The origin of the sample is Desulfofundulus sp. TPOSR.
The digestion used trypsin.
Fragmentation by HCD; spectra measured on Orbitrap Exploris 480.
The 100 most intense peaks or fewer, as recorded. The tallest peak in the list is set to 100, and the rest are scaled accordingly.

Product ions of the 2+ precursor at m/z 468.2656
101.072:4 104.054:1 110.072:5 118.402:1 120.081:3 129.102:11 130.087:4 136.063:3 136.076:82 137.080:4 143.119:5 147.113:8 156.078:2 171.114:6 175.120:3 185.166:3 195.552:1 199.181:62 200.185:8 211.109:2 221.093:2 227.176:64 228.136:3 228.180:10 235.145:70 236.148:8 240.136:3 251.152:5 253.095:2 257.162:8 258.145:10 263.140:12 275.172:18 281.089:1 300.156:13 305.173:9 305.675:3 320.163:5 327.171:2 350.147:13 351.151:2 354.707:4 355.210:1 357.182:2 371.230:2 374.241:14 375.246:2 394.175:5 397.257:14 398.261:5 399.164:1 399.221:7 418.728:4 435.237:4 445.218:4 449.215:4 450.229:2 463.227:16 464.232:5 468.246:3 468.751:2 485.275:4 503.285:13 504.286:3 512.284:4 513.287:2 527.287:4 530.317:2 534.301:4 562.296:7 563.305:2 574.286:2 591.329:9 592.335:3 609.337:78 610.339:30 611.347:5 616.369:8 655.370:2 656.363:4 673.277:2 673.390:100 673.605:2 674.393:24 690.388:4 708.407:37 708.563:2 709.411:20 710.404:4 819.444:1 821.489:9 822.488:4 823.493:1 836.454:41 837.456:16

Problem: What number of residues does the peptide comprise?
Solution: 8 residues in total.

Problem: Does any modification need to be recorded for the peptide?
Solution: Negative.

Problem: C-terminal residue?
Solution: K, lysine.

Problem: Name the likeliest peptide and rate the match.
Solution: VYGIEVQK
Confidence: 99%
Could also be: -

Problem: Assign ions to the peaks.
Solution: [(147.113, "y1"), (275.172, "y2"), (374.241, "y3"), (503.285, "y4"), (616.369, "y5"), (673.390, "y6"), (836.454, "y7"), (418.728, "y7²⁺"), (263.140, "b2"), (320.163, "b3"), (129.102, "y1-H2O"), (130.087, "y1-NH3"), (257.162, "y2-H2O"), (258.145, "y2-NH3"), (485.275, "y4-H2O"), (656.363, "y6-NH3"), (235.145, "a2"), (143.119, "GI-CO internal"), (171.114, "GI internal"), (221.093, "YG internal"), (228.136, "VQ internal"), (300.156, "GIE internal"), (101.072, "imm Q"), (136.076, "imm Y"), (137.080, "imm Y isotope"), (236.148, "a2 isotope"), (375.246, "y3 isotope"), (504.286, "y4 isotope"), (674.393, "y6 isotope"), (837.456, "y7 isotope")]

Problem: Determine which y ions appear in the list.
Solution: y1, y2, y3, y4, y5, y6 and y7.